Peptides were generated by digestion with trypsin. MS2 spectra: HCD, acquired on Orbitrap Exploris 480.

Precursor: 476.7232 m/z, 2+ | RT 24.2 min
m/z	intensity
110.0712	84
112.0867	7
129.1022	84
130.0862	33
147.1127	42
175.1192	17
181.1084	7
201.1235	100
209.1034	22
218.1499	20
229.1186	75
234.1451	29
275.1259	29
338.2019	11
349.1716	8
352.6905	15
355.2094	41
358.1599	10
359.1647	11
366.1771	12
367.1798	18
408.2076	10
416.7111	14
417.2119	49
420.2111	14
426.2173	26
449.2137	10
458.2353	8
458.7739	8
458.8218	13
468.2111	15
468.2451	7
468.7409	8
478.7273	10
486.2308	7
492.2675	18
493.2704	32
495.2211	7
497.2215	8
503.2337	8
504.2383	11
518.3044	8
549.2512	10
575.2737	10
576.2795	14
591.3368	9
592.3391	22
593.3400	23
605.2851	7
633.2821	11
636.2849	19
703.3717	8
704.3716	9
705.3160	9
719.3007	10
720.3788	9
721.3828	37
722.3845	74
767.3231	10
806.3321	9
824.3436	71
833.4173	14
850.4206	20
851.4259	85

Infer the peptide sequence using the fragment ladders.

Precursor m/z 476.7232, charge 2+, neutral mass 951.432 Da.

y ladder from the C-terminus, baseline water + proton = 19.018:
y1 147.1127: +128.0949 = K
y2 234.1451: +87.0324 = S
y? 420.2111: +186.0660 = a mass that would fit W, or A + D, or E + G
y? 549.2512: +129.0401 = E
y? 636.2849: +87.0337 = S
y? 767.3231: +131.0382 = M
y? 824.3436: +57.0205 = G
MH+ exceeds the last y ion by 128.10, corresponding to K

b ladder, read from the N-terminal end, beginning with a proton (1.007):
b? 719.3007: +718.2934 = a gap (residues unknown)
b? 806.3321: +87.0314 = S
From the final b ion to the full peptide (MH+, water subtracted): 128.10 = K

The steps fix KGMSE[186.0660 Da]SK, where a mass stands for residues that they leave open.

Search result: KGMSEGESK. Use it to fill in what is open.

Gap 186.0660 -> GE (186.064)
Calculated mass 951.433 Da; observed 951.432 Da.

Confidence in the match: 0.99
Assignments:
- y1, 147.1127
- y2, 234.1451
- y4, 420.2111
- y5, 549.2512
- y5^2, 275.1259
- y6, 636.2849
- y7, 767.3231
- y8, 824.3436
- b7, 719.3007
- b8, 806.3321
- y1-H2O, 129.1022
- y1-NH3, 130.0862
- precursor-NH3^2, 468.2111